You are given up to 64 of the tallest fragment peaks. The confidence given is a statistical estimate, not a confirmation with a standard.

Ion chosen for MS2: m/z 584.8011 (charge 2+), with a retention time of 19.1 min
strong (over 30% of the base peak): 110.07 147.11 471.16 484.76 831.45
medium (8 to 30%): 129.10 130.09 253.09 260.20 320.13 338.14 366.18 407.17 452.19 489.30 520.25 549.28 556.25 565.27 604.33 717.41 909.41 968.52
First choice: AEHNLDASAIK (0.99)
PTMs: none | Molecular formula: C49H81N15O18 | Monoisotopic mass: 1167.5884 Da | Error: -0.6 ppm | Share of listed intensity explained: 74% | Protein's organism: Escherichia coli | Order taken from the database: A7-A9
Ions assigned:
ion	m/z
Imm-H	110.07
y(1)-H2O	129.10
y(1)-NH3	130.09
y(1)	147.11
y(2)	260.20
b(3)-H2O	320.13
b(3)	338.14
b(4)	452.19
y(9) 2+	484.76
y(5)	489.30
y(10) 2+	549.28
b(5)	565.27
y(6)	604.33
y(7)	717.41
y(8)	831.45
b(9)	909.41
y(9)	968.52

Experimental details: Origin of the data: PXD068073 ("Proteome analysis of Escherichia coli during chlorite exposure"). Organism of origin: Escherichia coli. Protein digestion was performed with trypsin. Source instrument: Orbitrap Astral.